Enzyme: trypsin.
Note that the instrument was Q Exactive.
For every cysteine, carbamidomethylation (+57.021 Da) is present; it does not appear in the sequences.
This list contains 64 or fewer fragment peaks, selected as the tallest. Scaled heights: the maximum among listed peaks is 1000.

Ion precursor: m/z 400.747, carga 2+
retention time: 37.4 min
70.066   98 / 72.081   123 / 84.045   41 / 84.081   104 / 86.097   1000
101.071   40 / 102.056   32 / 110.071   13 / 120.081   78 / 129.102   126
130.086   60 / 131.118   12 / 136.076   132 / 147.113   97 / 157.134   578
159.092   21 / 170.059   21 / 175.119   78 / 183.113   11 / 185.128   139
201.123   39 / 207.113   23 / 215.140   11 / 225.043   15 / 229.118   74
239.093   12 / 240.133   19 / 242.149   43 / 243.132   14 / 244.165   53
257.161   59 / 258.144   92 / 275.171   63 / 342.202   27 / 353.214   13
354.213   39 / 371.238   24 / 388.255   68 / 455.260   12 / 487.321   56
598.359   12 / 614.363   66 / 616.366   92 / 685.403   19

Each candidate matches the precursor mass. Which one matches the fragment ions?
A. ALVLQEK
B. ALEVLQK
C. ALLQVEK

ALEVLQK (B).

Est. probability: 99%
Peak labels: {"imm V": 72.081, "imm E-18": 84.045, "imm K-17": 84.081, "imm L/I": 86.097, "imm Q": 101.071, "imm E": 102.056, "y1-18": 129.102, "y1-17": 130.086, "y1": 147.113, "a2": 157.134, "b2": 185.128, "int(EV-28)": 201.123, "int(LE-28)": 215.140, "int(EV)": 229.118, "int(LQ)": 242.149, "int(LE)": 243.132, "y4(2+)": 244.165, "y2-18": 257.161, "y2-17": 258.144, "y2": 275.171, "int(LEV)": 342.202, "y3": 388.255, "y4": 487.321, "y5-18": 598.359, "y5": 616.366}